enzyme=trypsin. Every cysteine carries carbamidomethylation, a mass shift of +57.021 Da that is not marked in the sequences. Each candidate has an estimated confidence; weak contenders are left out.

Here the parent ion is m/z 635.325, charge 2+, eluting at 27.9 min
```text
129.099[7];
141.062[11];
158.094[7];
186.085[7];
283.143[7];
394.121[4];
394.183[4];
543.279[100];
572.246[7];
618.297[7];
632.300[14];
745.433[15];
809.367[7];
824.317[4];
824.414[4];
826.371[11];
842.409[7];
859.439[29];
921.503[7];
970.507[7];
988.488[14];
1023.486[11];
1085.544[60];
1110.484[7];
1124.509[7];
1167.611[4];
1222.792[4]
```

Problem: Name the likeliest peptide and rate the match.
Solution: ALDKDSPPPSSR (high)

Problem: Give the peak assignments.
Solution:
543.279: b(5)
1085.544: y(10)
158.094: y(1)-NH3
842.409: y(8)
970.507: y(9)
921.503: b(9)
824.414: b(8)

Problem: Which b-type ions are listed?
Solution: b5, b8 and b9.

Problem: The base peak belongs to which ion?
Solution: m/z 543.279 is b(5): the first 5 residues (ALDKD), charge 1+.

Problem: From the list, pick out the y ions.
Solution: y8, y9 and y10.

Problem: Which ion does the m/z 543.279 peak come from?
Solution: Assignment for m/z 543.279: b(5), i.e. the first 5 residues (ALDKD), charge 1+.